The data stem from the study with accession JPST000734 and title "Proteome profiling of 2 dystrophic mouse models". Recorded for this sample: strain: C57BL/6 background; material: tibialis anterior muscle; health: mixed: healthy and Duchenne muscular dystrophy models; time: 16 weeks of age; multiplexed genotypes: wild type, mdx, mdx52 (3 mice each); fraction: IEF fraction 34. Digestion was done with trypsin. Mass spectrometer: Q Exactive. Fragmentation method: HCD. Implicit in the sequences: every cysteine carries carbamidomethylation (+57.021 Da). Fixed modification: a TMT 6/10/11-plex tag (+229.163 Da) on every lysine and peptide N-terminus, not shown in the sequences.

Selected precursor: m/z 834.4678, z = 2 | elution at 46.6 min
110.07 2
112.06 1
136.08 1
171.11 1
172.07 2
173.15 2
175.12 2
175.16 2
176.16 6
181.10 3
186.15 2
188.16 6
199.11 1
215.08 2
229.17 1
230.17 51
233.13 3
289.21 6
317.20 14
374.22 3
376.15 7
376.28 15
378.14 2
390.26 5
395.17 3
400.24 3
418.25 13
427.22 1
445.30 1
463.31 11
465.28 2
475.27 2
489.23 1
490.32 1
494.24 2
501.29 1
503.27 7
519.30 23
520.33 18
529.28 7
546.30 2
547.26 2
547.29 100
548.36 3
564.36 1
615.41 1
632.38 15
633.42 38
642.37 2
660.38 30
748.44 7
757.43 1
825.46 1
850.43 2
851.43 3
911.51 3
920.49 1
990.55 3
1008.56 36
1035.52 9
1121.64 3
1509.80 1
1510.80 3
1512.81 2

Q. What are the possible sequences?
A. STEIPYDLGSK, probability 0.99

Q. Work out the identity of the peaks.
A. [(547.29, "b3"), (230.17, "tag ion"), (633.42, "y4"), (1008.56, "y7"), (660.38, "b4"), (519.30, "a3"), (520.33, "y3"), (376.28, "y1"), (632.38, "a4"), (317.20, "b1"), (418.25, "b2"), (463.31, "y2"), (1035.52, "b7"), (376.15, "internal PYD"), (748.44, "y5"), (529.28, "b3-H2O"), (289.21, "a1"), (390.26, "a2"), (1121.64, "y8"), (911.51, "y6"), (400.24, "b2-H2O"), (990.55, "y7-H2O"), (642.37, "b4-H2O"), (825.46, "precursor-H2O(2+)"), (920.49, "b6"), (615.41, "y4-H2O"), (445.30, "y2-H2O"), (757.43, "b5"), (171.11, "internal LG"), (489.23, "internal IPYD"), (136.08, "immonium Y")]

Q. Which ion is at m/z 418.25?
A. At m/z 418.25: b2, corresponding to the first 2 residues (ST), charge 1+.